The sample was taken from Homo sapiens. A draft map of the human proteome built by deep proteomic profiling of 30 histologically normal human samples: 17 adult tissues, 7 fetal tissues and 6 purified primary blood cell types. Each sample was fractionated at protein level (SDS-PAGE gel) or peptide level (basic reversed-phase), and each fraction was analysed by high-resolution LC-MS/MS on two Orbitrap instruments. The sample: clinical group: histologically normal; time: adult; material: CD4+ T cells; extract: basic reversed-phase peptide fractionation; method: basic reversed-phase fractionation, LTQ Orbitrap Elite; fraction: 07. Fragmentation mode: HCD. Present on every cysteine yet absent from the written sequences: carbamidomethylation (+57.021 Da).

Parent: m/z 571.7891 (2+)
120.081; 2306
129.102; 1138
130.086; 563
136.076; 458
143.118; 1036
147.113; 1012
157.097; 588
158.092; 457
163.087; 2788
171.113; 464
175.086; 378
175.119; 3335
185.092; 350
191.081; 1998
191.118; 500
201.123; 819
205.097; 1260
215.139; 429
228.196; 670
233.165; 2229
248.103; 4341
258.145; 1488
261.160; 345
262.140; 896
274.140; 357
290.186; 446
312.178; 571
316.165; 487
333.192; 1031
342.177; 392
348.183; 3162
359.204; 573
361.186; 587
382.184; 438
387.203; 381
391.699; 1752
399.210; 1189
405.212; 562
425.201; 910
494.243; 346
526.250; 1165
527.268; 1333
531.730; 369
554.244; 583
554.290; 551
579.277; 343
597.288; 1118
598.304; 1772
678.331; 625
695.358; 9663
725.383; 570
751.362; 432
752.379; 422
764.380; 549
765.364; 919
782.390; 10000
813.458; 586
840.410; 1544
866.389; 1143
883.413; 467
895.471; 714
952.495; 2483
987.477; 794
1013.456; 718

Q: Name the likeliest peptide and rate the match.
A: (carb)-FGISPAQSHR, secure

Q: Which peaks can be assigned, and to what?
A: {"175.119": "y1", "312.178": "y2", "399.210": "y3", "527.268": "y4", "598.304": "y5", "695.358": "y6", "348.183": "y6^2", "782.390": "y7", "391.699": "y7^2", "895.471": "y8", "952.495": "y9", "191.081": "b1", "248.103": "b2", "361.186": "b3", "158.092": "y1-NH3", "382.184": "y3-NH3", "678.331": "y6-NH3", "764.380": "y7-H2O", "765.364": "y7-NH3", "163.087": "a1", "333.192": "a3", "143.118": "int(GI-CO)", "157.097": "int(SP-CO)", "171.113": "int(GI)", "185.092": "int(SP)", "201.123": "int(IS)", "258.145": "int(GIS)", "120.081": "F immonium"}

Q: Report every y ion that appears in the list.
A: y1, y2, y3, y4, y5, y6, y7, y8 and y9.